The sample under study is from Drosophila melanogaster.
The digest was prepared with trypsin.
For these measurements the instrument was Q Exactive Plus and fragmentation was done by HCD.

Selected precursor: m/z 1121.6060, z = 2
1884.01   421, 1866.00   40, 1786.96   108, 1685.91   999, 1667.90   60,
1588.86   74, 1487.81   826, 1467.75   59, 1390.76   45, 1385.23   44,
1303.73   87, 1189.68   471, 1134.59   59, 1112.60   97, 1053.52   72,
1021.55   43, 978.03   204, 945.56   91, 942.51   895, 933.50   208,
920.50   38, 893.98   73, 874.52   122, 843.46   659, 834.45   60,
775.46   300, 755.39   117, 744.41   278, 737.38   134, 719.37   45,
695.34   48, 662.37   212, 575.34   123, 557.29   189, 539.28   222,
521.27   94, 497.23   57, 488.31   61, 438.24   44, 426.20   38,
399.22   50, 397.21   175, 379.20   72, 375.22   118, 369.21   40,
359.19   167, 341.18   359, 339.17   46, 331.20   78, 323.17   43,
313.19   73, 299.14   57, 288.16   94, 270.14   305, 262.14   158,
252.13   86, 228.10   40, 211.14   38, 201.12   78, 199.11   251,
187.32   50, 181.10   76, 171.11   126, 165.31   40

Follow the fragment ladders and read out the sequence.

The precursor's neutral mass is 2241.197 Da, given m/z 1121.6060 and charge 2+.

y fragments, read from the C-terminus, starting with one water and one proton (19.018):
y2 262.14: +243.12 = possibly D + K, or R + S
y3 375.22: +113.08 = L/I
y4 488.31: +113.09 = L/I
y5 575.34: +87.03 = S
y6 662.37: +87.03 = S
y7 775.46: +113.09 = L/I
y8 874.52: +99.06 = V
y9 945.56: +71.04 = A
y11 1189.68: +244.12 = possibly F + P, or L/I + M
y12 1303.73: +114.05 = N
y13 1390.76: +87.03 = S
y14 1487.81: +97.05 = P
y15 1588.86: +101.05 = T
y16 1685.91: +97.05 = P
y17 1786.96: +101.05 = T
y18 1884.01: +97.05 = P
From the final y ion to the full peptide (MH+): 358.19 = a gap (residues unknown)

b ladder, starting at 1.007 for a proton, read from the N-terminus:
b2 201.12: +200.11 = possibly L/I + S, or T + V
b3 288.16: +87.04 = S
b4 359.19: +71.03 = A
b6 557.29: +198.10 = possibly P + T
b8 755.39: +198.10 = possibly P + T
b(n) 1053.52: +298.13 = a gap (residues unknown)
b(n) 1467.75: +414.23 = a gap (residues unknown)

These steps get as far as [gap 200.11]SAPTPTPSN[gap 244.12]AVLSSLL[gap 243.12], leaving the gaps open. L is written for L/I.

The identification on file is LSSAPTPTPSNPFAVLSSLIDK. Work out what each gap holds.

200.11: LS, 200.116 by calculation
244.12: PF, 244.121 by calculation
243.12: DK, 243.122 by calculation
Total: 2241.189 Da calculated, 2241.197 Da from the precursor.

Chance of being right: 99%
Ions assigned: 1685.91 -> y16+, 942.51 -> y18++, 1487.81 -> y14+, 843.46 -> y16++, 1189.68 -> y11+, 1884.01 -> y18+, 341.18 -> b4-H2O+, 270.14 -> b3-H2O+, 775.46 -> y7+, 744.41 -> y14++, 199.11 -> internal-PT, 539.28 -> b6-H2O+, 662.37 -> y6+, 933.50 -> y18-H2O++, 978.03 -> y19++, 557.29 -> b6+, 397.21 -> internal-PTPT, 359.19 -> b4+, 262.14 -> y2+, 737.38 -> b8-H2O+, 171.11 -> internal-AV, 575.34 -> y5+, 874.52 -> y8+, 375.22 -> y3+, 755.39 -> b8+, 1786.96 -> y17+, 1112.60 -> p-H2O++, 288.16 -> b3+, 945.56 -> y9+, 1303.73 -> y12+, 201.12 -> b2+, 331.20 -> a4+, 181.10 -> internal-PT-H2O, 1588.86 -> y15+, 893.98 -> y17++, 1053.52 -> b11+, 488.31 -> y4+, 1667.90 -> y16-H2O+, 834.45 -> y16-H2O++, 1467.75 -> b15+, 497.23 -> internal-PTPSN, 299.14 -> internal-PSN, 1390.76 -> y13+, 438.24 -> b5-H2O+, 1021.55 -> y20++, 1866.00 -> y18-H2O+